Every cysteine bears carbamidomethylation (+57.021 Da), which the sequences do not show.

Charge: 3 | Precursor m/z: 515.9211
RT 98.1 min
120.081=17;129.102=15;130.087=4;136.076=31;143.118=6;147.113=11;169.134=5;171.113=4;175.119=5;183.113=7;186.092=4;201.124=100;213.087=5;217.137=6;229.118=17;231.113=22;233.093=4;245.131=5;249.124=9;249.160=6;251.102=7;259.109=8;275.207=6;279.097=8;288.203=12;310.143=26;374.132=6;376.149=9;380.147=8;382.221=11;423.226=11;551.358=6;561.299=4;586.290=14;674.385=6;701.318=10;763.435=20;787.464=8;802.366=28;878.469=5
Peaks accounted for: imm F 120.081 | y1-H2O 129.102 | y1-NH3 130.087 | imm Y 136.076 | y1 147.113 | a2 249.124 | b2-H2O 259.109 | y2 275.207 | b3-H2O 374.132 | YDP internal 376.149 | y6++ 382.221 | y4 551.358 | y6 763.435 | y7 878.469
Possible peptides:
* EFDLYDPDYLKK (prob. 0.90)
Modified residues: none; Elemental formula: C73H104N14O23; Share of listed intensity explained: 32%; Cleavages seen: 5 of 11; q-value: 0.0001; Source protein: RIB43A-like with coiled-coils protein 2 (DPMN_121752, A0A9D4JTF4); Residues: 110-121

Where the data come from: Sample: Dreissena rostriformis bugensis. The sample: material: digestive gland. Digested with trypsin. MS instrument: Q Exactive HF-X.